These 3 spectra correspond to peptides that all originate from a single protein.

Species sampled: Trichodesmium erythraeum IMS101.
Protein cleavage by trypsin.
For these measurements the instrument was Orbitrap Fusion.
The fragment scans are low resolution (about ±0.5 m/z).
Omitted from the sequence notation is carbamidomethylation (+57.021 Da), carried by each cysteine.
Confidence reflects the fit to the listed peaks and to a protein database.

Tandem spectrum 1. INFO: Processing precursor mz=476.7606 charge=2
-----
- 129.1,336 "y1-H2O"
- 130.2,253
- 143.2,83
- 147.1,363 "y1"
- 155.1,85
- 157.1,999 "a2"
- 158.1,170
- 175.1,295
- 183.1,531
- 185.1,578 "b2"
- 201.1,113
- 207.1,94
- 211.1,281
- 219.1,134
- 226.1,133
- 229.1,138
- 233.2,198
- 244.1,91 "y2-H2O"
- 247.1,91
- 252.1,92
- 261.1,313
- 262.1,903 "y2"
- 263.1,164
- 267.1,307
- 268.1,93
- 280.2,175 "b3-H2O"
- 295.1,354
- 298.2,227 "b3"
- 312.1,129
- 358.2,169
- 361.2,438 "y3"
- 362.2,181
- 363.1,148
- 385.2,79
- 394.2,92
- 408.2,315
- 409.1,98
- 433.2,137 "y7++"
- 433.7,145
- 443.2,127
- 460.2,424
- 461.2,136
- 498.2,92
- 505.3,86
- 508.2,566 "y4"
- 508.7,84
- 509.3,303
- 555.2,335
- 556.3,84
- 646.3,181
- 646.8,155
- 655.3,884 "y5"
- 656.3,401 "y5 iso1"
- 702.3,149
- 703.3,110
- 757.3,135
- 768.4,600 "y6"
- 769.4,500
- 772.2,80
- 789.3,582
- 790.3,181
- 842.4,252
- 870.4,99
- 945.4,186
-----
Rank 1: SPLFFVDK
How sure: 0.99

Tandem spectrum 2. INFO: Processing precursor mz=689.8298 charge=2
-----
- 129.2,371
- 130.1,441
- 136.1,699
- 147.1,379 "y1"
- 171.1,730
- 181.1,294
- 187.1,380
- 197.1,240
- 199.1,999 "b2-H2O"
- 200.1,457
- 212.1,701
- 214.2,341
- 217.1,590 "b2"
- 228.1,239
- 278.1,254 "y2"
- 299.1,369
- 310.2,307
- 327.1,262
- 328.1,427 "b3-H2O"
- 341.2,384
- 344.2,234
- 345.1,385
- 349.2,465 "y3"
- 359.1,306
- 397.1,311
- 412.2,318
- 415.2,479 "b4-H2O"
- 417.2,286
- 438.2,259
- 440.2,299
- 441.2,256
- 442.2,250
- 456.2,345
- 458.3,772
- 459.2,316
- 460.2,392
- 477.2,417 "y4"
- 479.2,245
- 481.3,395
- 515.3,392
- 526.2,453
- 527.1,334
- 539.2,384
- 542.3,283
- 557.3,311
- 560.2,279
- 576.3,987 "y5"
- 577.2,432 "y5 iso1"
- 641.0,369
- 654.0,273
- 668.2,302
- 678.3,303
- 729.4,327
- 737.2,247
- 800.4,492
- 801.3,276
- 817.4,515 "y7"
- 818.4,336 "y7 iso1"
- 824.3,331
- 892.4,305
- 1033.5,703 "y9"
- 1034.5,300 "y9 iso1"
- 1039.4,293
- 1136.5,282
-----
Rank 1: ESESEQIVQAMK
How sure: 0.99

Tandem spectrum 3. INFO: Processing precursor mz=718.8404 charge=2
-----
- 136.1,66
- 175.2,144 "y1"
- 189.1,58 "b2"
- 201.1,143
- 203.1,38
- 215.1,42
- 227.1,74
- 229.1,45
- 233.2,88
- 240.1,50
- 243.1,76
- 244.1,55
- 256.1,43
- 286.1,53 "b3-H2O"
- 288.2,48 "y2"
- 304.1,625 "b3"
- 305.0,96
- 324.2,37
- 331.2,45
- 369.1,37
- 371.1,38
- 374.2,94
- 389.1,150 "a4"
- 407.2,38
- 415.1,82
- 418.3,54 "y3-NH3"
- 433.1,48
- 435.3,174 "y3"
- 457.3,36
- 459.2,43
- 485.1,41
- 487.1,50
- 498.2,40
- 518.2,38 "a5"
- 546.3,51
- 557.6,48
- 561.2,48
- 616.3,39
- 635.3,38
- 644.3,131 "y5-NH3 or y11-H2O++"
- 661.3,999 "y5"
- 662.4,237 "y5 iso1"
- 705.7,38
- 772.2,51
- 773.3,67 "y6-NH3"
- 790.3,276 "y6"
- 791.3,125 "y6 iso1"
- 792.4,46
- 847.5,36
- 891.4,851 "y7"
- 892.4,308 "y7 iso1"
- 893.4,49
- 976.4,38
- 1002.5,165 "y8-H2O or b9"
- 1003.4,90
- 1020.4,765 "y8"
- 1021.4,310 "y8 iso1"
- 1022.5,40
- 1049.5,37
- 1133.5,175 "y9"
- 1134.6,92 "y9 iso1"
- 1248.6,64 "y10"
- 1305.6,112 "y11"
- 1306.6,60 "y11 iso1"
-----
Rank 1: MGDIETEPEFLR
How sure: 0.99

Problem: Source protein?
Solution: Peptidase S9, prolyl oligopeptidase active site region (Tery_2052, Q113N1).

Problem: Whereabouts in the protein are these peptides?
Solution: MGDIETEPEFLR (523-534), SPLFFVDK (537-544), ESESEQIVQAMK (562-573).

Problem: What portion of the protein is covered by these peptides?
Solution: Together they cover 32 out of 630 residues (5%).